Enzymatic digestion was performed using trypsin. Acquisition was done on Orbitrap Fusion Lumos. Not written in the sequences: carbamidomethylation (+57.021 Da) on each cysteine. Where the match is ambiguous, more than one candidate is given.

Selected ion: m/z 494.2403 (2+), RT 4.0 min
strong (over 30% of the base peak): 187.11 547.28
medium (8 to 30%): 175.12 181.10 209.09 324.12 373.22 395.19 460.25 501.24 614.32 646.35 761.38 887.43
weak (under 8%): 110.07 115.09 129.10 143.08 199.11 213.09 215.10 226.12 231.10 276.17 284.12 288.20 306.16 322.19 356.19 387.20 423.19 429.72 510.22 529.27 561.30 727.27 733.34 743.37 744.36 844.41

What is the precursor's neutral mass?
986.466 Da, where the mass equals 2 times (m/z − 1.00728).

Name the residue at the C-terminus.
It is arginine (R).

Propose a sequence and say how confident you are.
{"EPDVSSPTR": 0.99}

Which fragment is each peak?
175.12 -> y1 +R, 276.17 -> y2 +T, 373.22 -> y3 +P, 460.25 -> y4 +S, 547.28 -> y5 +S, 646.35 -> y6 +V, 761.38 -> y7 +D, 429.72 -> y8^2+ +P, 356.19 -> y3-NH3, 529.27 -> y5-H2O, 743.37 -> y7-H2O, 744.36 -> y7-NH3, 209.09 -> b2-H2O, 324.12 -> b3-H2O, 423.19 -> b4-H2O, 510.22 -> b5-H2O, 199.11 -> a2, 187.11 -> internal-VS, 213.09 -> internal-PD, 215.10 -> internal-DV

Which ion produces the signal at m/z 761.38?
At m/z 761.38 the ion is y7, which denotes the last 7 residues (DVSSPTR), charge 1+.

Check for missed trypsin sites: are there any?
None present.